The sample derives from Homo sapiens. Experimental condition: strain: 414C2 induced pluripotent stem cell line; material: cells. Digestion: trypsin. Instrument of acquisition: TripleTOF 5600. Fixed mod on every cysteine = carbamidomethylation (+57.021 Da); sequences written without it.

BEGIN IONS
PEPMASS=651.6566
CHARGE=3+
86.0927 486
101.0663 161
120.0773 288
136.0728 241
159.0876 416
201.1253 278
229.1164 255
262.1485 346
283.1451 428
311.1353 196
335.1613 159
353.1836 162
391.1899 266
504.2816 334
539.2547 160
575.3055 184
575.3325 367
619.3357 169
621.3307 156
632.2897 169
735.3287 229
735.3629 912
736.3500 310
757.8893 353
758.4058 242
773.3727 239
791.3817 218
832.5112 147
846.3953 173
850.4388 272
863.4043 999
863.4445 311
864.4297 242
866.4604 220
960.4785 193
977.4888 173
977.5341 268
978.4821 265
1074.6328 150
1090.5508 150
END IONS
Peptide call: YFQPPGTWIQCALESR
Confidence: 99%
Modified residues: only the fixed ones
Theoretical neutral mass: 1951.9251 Da
Error: +11.7 ppm
Intensity explained: 36%
Precursor neutral mass: 1951.948 Da
Order not fixed by the main ion series: Y1-F2, P4-T7, W8-I9, Q10-C11, S15-R16
Matched peaks: {"262.1485": "y2", "391.1899": "y3", "504.2816": "y4", "575.3055": "y5", "863.4043": "y7", "757.8893": "y13^2", "311.1353": "b2", "791.3817": "b7", "1090.5508": "b9", "773.3727": "b7-18", "283.1451": "a2", "353.1836": "PPGT internal", "136.0728": "imm. Y"}